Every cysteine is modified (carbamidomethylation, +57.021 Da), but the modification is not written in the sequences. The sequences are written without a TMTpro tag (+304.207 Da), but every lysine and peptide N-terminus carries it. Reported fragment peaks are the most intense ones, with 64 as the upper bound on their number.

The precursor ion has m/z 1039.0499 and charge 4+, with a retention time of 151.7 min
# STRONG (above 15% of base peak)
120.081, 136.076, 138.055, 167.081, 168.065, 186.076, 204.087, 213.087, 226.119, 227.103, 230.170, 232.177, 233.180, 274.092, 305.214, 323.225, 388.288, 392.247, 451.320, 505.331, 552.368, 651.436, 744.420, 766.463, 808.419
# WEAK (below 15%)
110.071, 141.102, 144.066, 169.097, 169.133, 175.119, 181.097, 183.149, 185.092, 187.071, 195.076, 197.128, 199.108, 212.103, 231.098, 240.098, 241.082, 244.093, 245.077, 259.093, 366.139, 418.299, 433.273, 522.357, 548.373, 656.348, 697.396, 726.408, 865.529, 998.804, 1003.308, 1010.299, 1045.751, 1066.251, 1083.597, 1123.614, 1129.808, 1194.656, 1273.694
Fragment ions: {"451.320": "y1 +K", "552.368": "y2 +T", "651.436": "y3 +V", "766.463": "y4 +D", "865.529": "y5 +V", "433.273": "y5(2+)", "1123.614": "y7 +EE", "1194.656": "y8 +A", "392.247": "b1 +S", "505.331": "b2 +L", "808.419": "b5-98", "120.081": "imm F", "305.214": "tag ion"}
Proposed sequence: SLM[Oxidation]SS[Phospho]PEDLTKDFEELKAEEVDVTK (confidence 60%); or SLM[Oxidation]S[Phospho]SPEDLTKDFEELKAEEVDVTK (confidence 25%)
Source protein: Microtubule-associated protein 1B (MAP1B, P46821)
Position in protein: 828-852

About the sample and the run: Source species: Homo sapiens. Sample details: material: cortical organoids. Proteins were digested with trypsin. Data were collected with HCD fragmentation on Orbitrap Fusion Lumos.